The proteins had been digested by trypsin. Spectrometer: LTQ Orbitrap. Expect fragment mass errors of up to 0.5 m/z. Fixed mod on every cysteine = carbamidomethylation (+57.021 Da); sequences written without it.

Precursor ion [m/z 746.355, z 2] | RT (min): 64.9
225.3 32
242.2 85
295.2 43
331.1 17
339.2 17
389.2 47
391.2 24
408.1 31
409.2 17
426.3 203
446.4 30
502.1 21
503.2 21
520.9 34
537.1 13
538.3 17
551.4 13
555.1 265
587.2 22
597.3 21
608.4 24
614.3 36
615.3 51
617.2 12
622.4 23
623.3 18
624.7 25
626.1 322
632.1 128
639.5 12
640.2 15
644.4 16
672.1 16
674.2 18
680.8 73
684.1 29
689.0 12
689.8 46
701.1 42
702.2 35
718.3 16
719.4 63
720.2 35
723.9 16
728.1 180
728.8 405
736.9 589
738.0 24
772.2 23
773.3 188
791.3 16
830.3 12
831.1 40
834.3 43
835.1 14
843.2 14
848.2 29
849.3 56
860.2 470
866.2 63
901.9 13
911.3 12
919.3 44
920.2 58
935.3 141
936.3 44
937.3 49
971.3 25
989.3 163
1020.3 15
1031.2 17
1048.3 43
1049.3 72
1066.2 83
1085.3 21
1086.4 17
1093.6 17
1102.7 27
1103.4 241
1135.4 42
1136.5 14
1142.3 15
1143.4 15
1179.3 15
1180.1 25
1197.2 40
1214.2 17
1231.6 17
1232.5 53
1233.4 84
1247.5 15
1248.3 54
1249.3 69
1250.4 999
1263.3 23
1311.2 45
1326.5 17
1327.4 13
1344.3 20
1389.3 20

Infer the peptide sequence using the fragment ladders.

The uncharged mass of the precursor at m/z 746.355 (2+) is 1490.695 Da.

The y ladder begins at 19.018 (water plus a proton) and is read from the C-terminus:
y2 295.2: +276.2 = possibly E + F, or E + M(+15.99), or L/I + Y
y3 426.3: +131.1 = M
y4 555.1: +128.8 = E
y5 626.1: +71.0 = A
y6 773.3: +147.2 = F
y7 860.2: +86.9 = S
y8 989.3: +129.1 = E
y9 1103.4: +114.1 = N
y10 1250.4: +147.0 = F
From the end of the y ladder to the whole peptide (MH+): 241.3 = possibly K/Q + L/I

With a proton (1.007) as the starting point, the b ladder from the N-terminus reads:
b2 242.2: +241.2 = possibly K/Q + L/I
b3 389.2: +147.0 = F
b4 503.2: +114.0 = N
b5 632.1: +128.9 = E
b6 719.4: +87.3 = S
b7 866.2: +146.8 = F
b8 937.3: +71.1 = A
b9 1066.2: +128.9 = E
Spacing between the final b ion and MH+ minus water: 407.5 = a gap of unknown composition

Combined: <241.2>FNESFAEM<276.2>. These steps give only the mass of each gap.

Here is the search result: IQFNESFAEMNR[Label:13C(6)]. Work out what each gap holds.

IQ weighs 241.143, for the gap of 241.2.
NR[Label:13C(6)] weighs 276.164, for the gap of 276.2.
The whole peptide comes to 1490.692 Da, against 1490.695 measured.

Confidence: 0.99
Explained peaks: y2 +NR[Label:13C(6)] = 295.2 | y3 +M = 426.3 | y4 +E = 555.1 | y5 +A = 626.1 | y6 +F = 773.3 | y7 +S = 860.2 | y8 +E = 989.3 | y9 +N = 1103.4 | y10 +F = 1250.4 | y11 2+ +Q = 689.8 | b2 +IQ = 242.2 | b3 +F = 389.2 | b4 +N = 503.2 | b5 +E = 632.1 | b6 +S = 719.4 | b7 +F = 866.2 | b8 +A = 937.3 | b9 +E = 1066.2 | y3-H2O = 408.1 | y8-H2O = 971.3 | y9-H2O = 1085.3 | y10-H2O = 1232.5 | y10-NH3 = 1233.4 | b5-H2O = 614.3 | b5-NH3 = 615.3 | b6-H2O = 701.1 | b7-H2O = 848.2 | b7-NH3 = 849.3 | b8-H2O = 919.3 | b8-NH3 = 920.2 | b9-H2O = 1048.3 | b9-NH3 = 1049.3 | prec-H2O 2+ = 736.9 | b6 isotope = 720.2 | y9-H2O isotope = 1086.4